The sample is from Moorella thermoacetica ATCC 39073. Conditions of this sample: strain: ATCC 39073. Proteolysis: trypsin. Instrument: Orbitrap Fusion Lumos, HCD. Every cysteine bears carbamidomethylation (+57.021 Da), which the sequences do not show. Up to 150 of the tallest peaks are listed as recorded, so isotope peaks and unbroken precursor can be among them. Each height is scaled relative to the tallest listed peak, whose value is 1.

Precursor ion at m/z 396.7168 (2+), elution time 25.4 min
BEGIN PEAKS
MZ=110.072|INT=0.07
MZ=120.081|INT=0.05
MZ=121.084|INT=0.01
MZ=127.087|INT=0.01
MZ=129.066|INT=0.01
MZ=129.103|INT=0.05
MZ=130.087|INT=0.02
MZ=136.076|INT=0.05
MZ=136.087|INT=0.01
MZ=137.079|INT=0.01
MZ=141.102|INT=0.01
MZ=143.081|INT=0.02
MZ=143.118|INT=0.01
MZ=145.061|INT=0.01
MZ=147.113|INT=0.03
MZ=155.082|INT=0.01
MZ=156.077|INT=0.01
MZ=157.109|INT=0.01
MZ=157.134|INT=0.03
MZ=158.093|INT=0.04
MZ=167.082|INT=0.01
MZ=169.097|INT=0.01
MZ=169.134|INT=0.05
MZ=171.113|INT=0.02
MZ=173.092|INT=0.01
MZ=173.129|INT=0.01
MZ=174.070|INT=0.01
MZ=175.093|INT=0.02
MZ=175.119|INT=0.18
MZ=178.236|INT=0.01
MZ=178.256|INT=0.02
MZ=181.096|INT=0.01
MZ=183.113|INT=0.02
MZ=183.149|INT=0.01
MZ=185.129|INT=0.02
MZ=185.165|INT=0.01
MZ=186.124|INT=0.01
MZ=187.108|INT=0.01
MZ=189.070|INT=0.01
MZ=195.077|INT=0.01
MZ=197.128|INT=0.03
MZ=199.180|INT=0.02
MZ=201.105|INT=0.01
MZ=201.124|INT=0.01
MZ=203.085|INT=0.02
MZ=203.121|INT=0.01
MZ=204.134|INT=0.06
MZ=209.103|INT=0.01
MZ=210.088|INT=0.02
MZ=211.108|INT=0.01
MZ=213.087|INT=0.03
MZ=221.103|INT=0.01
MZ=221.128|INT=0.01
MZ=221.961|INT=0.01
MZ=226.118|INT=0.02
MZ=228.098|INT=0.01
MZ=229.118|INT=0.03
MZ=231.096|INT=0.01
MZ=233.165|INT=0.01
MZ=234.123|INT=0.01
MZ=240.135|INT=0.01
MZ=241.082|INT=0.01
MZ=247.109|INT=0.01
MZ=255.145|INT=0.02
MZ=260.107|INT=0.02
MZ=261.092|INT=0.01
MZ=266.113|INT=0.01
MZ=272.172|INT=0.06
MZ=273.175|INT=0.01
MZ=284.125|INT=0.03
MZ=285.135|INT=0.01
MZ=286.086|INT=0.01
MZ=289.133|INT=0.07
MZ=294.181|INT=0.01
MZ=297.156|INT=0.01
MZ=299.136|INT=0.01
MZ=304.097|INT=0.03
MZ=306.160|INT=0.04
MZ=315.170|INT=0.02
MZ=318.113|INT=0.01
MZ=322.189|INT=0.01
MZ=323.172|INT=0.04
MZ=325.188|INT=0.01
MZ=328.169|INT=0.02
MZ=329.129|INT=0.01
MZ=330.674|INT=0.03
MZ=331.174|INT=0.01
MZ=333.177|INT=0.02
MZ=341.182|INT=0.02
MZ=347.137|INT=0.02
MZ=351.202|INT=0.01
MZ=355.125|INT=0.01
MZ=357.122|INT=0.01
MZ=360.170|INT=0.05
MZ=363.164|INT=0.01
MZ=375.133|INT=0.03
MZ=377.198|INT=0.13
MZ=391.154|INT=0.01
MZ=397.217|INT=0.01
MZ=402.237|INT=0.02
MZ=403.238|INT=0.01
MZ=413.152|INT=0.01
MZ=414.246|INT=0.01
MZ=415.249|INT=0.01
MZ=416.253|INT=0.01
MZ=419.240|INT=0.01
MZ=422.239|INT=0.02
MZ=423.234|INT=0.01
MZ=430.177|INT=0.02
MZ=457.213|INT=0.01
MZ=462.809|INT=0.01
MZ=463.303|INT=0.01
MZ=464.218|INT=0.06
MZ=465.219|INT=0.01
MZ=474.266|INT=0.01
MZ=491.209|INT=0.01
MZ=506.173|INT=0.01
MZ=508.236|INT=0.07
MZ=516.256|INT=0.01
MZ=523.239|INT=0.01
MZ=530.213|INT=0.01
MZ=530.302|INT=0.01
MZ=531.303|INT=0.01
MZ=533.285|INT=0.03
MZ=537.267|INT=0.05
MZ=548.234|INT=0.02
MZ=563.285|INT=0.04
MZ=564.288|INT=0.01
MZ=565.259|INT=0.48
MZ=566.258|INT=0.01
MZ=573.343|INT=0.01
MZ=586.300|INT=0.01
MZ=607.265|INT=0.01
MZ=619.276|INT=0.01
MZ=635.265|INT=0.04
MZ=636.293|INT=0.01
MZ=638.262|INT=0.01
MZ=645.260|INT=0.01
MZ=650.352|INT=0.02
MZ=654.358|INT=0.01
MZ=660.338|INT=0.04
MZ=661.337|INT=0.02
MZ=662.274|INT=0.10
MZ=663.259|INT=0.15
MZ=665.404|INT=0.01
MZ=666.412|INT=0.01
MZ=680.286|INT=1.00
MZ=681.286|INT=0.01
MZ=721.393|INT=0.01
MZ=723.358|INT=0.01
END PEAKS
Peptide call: AAIDAGFK
Reliability: 90%
Lower-ranked matches: none in contention
Mods: none | Monoisotopic mass: 791.4178 Da | Backbone bonds with an ion: 7 of 7 | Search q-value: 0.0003 | Neutral mass: 791.419 Da
Peak assignments: {"147.113": "y1", "294.181": "y2", "351.202": "y3", "422.239": "y4", "537.267": "y5", "650.352": "y6", "721.393": "y7", "143.081": "b2", "129.103": "y1-H2O", "130.087": "y1-NH3", "120.081": "F immonium", "121.084": "F immonium iso1"}